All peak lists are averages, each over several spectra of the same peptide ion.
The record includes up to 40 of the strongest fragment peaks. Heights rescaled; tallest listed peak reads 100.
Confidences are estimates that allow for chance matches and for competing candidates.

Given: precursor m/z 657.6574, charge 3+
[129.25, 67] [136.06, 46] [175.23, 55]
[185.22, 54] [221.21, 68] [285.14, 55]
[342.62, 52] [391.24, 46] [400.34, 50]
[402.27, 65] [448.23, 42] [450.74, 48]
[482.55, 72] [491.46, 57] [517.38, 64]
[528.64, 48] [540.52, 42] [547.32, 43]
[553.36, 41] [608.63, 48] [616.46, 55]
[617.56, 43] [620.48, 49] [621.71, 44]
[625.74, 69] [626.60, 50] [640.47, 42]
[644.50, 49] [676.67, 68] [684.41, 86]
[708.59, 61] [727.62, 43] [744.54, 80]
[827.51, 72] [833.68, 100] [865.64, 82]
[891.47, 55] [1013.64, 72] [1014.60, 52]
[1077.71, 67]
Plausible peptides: {"M[+15.9949]HYVHPLSVM[+15.9949]QVDNLR": "99%"}
Theoretical neutral mass: 1969.9502 Da
Explained intensity: 38%
Labelled peaks:
- 684.41: b(5)
- 744.54: y(6)
- 1077.71: y(9)
- 402.27: y(3)
- 517.38: y(4)
- 491.46: b(8)++
- 285.14: b(2)
- 891.47: y(7)
- 616.46: y(5)
- 175.23: y(1)
- 644.50: y(11)++
- 136.06: imm Y
- 391.24: b(6)++
- 547.32: b(4)
- 448.23: b(3)

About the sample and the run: The sample derives from Zea mays. Spectra were acquired by HCD fragmentation. The fragment scans are low resolution (about ±0.5 m/z).